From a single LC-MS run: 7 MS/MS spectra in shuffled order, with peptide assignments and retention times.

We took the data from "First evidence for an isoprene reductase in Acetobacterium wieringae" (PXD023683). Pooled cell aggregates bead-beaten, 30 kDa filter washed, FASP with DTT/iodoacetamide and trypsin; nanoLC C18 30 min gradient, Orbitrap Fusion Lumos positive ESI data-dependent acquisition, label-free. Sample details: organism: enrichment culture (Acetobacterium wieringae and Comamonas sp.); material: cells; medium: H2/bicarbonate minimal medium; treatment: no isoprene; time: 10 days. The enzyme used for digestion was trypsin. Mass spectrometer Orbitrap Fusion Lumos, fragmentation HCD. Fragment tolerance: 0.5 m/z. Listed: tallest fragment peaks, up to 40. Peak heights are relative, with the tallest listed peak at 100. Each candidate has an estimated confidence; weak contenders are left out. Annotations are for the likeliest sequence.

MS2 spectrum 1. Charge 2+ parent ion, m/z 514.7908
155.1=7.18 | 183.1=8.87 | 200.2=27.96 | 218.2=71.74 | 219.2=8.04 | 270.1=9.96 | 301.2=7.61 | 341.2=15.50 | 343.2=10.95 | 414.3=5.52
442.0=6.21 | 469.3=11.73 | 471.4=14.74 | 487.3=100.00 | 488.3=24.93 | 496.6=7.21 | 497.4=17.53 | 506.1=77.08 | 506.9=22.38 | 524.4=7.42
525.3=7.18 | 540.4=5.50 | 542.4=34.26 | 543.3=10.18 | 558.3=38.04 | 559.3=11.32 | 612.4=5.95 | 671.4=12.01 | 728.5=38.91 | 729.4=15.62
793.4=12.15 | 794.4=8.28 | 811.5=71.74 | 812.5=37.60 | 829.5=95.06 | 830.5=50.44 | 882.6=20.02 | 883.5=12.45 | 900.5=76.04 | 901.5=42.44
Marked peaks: 218.2: y2+ +AK | 487.3: y5+ +PGD | 558.3: y6+ +A | 671.4: y7+ +L | 728.5: y8+ +G | 829.5: y9+ +T | 900.5: y10+ +A | 200.2: b2+ +KA | 301.2: b3+ +T | 471.4: b5+ +GL | 542.4: b6+ +A | 811.5: b9+ +PGD | 882.6: b10+ +A | 469.3: y5-H2O+ | 540.4: y6-H2O+ | 183.1: b2-NH3+ | 341.2: b4-NH3+ | 524.4: b6-H2O+ | 793.4: b9-H2O+ | 506.1: prec-H2O++ | 488.3: y5+ M+1 | 543.3: b6+ M+1 | 559.3: y6+ M+1 | 729.4: y8+ M+1 | 812.5: b9+ M+1 | 830.5: y9+ M+1 | 901.5: y10+ M+1
Match: KATGLAPGDAK (99%)
Recorded at 21.8 min

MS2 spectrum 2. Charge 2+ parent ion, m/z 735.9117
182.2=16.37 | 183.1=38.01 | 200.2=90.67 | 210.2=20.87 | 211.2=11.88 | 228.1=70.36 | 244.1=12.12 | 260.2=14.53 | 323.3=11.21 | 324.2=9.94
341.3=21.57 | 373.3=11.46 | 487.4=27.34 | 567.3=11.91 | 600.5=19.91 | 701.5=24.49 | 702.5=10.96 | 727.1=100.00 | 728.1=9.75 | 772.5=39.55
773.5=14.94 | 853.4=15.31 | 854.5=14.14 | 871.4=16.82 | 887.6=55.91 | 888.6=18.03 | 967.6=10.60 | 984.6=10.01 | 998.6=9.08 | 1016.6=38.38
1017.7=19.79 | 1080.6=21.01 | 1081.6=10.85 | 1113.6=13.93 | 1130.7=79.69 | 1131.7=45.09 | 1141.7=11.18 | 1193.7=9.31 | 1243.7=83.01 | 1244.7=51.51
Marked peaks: 260.2: y2+ +LK | 373.3: y3+ +L | 487.4: y4+ +N | 600.5: y5+ +L | 701.5: y6+ +T | 772.5: y7+ +A | 887.6: y8+ +D | 1016.6: y9+ +E | 1130.7: y10+ +N | 1243.7: y11+ +I | 228.1: b2+ +QV | 341.3: b3+ +I | 871.4: b8+ | 984.6: b9+ +L | 998.6: y9-H2O+ | 1113.6: y10-NH3+ | 210.2: b2-H2O+ | 323.3: b3-H2O+ | 567.3: b5-NH3+ | 853.4: b8-H2O+ | 967.6: b9-NH3+ | 1080.6: b10-H2O+ | 1193.7: b11-H2O+ | 200.2: a2+ | 727.1: prec-H2O++ | 702.5: y6+ M+1 | 773.5: y7+ M+1 | 888.6: y8+ M+1 | 1017.7: y9+ M+1 | 1131.7: y10+ M+1 | 1244.7: y11+ M+1
Match: QVINEDATLNLLK (99%)
Recorded at 36.0 min

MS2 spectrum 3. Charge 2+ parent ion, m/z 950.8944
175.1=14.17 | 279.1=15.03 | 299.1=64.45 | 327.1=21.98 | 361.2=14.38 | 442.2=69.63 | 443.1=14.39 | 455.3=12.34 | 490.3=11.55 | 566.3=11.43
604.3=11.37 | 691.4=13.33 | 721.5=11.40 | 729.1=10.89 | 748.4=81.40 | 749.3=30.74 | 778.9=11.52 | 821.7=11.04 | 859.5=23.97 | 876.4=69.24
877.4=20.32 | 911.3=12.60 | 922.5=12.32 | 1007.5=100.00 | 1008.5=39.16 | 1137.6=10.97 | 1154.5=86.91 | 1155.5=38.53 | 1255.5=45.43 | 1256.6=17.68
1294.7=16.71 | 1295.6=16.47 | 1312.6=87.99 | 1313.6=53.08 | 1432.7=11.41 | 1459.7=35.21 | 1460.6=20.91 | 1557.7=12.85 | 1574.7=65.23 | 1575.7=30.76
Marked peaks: 175.1: y1+ +R | 361.2: y3+ +GE | 490.3: y4+ +E | 604.3: y5+ +N | 691.4: y6+ +S | 748.4: y7+ +G | 876.4: y8+ +Q | 1007.5: y9+ +M | 1154.5: y10+ +F | 1255.5: y11+ +T | 1312.6: y12+ +G | 1459.7: y13+ +F | 1574.7: y14+ +D | 327.1: b2+ +YY | 442.2: b3+ +D | 859.5: y8-NH3+ | 1137.6: y10-NH3+ | 1294.7: y12-H2O+ | 721.5: y13-H2O++ | 1557.7: y14-NH3+ | 778.9: y14-H2O++ | 299.1: a2+ | 443.1: b3+ M+1 | 749.3: y7+ M+1 | 877.4: y8+ M+1 | 1008.5: y9+ M+1 | 1155.5: y10+ M+1 | 1256.6: y11+ M+1 | 1313.6: y12+ M+1 | 1460.6: y13+ M+1 | 1575.7: y14+ M+1
Match: YYDFGTFMQGSNEGER (99%)
Recorded at 35.9 min

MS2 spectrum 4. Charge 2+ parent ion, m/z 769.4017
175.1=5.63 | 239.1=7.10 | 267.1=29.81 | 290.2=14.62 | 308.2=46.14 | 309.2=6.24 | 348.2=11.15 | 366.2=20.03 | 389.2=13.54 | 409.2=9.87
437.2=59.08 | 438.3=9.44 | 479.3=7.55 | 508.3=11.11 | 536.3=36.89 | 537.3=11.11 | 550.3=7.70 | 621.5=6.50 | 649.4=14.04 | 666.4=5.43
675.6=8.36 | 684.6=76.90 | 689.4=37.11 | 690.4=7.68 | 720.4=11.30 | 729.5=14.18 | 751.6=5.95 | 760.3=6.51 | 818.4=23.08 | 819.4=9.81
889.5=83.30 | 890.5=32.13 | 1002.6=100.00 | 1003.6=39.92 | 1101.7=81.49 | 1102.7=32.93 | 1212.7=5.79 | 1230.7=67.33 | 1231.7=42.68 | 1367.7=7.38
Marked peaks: 175.1: y1+ +R | 389.2: y3+ +TI | 689.4: y6+ +GQD | 818.4: y7+ +E | 889.5: y8+ +A | 1002.6: y9+ +I | 1101.7: y10+ +V | 1230.7: y11+ +E | 1367.7: y12+ +H | 684.6: y12++ | 308.2: b3+ +AVH | 437.2: b4+ +E | 536.3: b5+ +V | 649.4: b6+ +I | 720.4: b7+ +A | 1212.7: y11-H2O+ | 675.6: y12-H2O++ | 290.2: b3-H2O+ | 409.2: a4+ | 508.3: a5+ | 621.5: a6+ | 760.3: prec-H2O++ | 438.3: b4+ M+1 | 537.3: b5+ M+1 | 690.4: y6+ M+1 | 819.4: y7+ M+1 | 890.5: y8+ M+1 | 1003.6: y9+ M+1 | 1102.7: y10+ M+1 | 1231.7: y11+ M+1
Match: AVHEVIAEGQDTIR (99%)
Recorded at 27.2 min

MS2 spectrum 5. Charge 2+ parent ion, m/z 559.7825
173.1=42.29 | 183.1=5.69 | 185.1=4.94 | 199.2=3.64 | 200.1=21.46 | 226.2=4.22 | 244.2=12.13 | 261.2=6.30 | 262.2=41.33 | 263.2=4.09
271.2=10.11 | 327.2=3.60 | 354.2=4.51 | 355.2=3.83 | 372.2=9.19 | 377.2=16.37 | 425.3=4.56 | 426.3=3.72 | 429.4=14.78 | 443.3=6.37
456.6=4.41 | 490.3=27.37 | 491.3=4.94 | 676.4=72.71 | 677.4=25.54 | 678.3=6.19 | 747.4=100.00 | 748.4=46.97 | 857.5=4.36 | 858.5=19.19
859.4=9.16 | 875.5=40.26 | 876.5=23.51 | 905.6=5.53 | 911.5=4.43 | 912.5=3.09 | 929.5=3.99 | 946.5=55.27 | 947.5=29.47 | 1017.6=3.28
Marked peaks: 262.2: y2+ +SR | 377.2: y3+ +D | 490.3: y4+ +I | 676.4: y5+ +W | 747.4: y6+ +A | 875.5: y7+ +Q | 946.5: y8+ +A | 1017.6: y9+ +A | 173.1: b2+ +TA | 244.2: b3+ +A | 372.2: b4+ +Q | 443.3: b5+ +A | 858.5: y7-NH3+ | 429.4: y7-H2O++ | 929.5: y8-NH3+ | 226.2: b3-H2O+ | 354.2: b4-H2O+ | 425.3: b5-H2O+ | 491.3: y4+ M+1 | 677.4: y5+ M+1 | 748.4: y6+ M+1 | 859.4: y7-NH3+ M+1 | 876.5: y7+ M+1 | 947.5: y8+ M+1
Match: TAAQAWIDSR (99%)
Recorded at 29.9 min

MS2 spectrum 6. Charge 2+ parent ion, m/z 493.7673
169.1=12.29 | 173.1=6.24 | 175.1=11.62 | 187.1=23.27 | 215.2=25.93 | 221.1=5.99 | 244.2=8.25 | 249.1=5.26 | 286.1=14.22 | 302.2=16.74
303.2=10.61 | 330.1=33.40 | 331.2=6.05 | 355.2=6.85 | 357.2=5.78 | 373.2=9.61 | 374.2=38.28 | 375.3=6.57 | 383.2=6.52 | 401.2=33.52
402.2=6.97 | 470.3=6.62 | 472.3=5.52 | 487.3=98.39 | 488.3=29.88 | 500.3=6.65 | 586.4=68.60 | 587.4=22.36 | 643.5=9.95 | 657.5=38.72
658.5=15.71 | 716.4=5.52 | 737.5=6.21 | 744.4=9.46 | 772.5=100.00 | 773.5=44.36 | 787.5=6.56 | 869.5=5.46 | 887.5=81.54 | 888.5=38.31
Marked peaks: 175.1: y1+ +R | 303.2: y2+ +Q | 374.2: y3+ +A | 487.3: y4+ +L | 244.2: y4++ | 586.4: y5+ +V | 657.5: y6+ +A | 772.5: y7+ +D | 887.5: y8+ +D | 215.2: b2+ +VD | 330.1: b3+ +D | 401.2: b4+ +A | 500.3: b5+ +V | 286.1: y2-NH3+ | 357.2: y3-NH3+ | 470.3: y4-NH3+ | 869.5: y8-H2O+ | 383.2: b4-H2O+ | 187.1: a2+ | 302.2: a3+ | 373.2: a4+ | 472.3: a5+ | 375.3: y3+ M+1 | 402.2: b4+ M+1 | 488.3: y4+ M+1 | 587.4: y5+ M+1 | 658.5: y6+ M+1 | 773.5: y7+ M+1 | 888.5: y8+ M+1
Match: VDDAVLAQR (99%)
Recorded at 26.7 min

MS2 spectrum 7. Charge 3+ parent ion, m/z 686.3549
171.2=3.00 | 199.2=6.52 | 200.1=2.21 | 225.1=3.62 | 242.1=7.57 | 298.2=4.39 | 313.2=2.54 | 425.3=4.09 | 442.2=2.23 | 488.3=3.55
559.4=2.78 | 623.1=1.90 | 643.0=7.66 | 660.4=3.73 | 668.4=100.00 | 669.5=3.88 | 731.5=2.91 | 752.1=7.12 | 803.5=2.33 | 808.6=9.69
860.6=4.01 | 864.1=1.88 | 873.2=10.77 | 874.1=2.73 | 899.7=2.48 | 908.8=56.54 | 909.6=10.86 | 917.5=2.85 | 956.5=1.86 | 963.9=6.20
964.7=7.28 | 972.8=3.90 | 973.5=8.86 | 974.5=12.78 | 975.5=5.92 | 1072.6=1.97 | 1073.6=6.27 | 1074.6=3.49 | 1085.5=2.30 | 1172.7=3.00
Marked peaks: 488.3: y6+ | 559.4: y7+ +A | 660.4: y8+ +T | 731.5: y9+ +A | 860.6: y10+ +E | 752.1: y15++ | 808.6: y16++ +L | 873.2: y17++ +E | 908.8: y18++ +A | 972.8: y19++ +Q | 242.1: b2+ +LQ | 313.2: b3+ +A | 442.2: b4+ +E | 225.1: b2-NH3+ | 425.3: b4-NH3+
Match: LQAELEEREVEATAGGGAVK (99%)
Recorded at 29.9 min